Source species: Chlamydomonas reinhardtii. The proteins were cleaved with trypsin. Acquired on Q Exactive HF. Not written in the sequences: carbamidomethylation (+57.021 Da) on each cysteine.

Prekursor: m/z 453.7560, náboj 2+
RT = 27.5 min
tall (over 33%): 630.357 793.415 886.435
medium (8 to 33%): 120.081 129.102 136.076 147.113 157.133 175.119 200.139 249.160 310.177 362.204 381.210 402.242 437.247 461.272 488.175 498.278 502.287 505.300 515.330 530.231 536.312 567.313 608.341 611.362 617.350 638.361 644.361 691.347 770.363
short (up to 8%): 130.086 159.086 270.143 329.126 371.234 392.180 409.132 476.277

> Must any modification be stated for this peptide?
Modifications to report: none.

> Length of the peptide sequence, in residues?
Number of residues: 7.

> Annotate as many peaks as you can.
[(630.357, "y5"), (793.415, "y6"), (515.330, "y4"), (136.076, "imm Y"), (175.119, "y1"), (249.160, "a2"), (402.242, "y3"), (392.180, "b3")]

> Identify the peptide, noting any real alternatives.
LYDLINR
Conf.: near certain, 99%
Could also be: -

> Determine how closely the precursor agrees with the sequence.
The calculated m/z comes out at 453.7558, for an error of +0.4 ppm.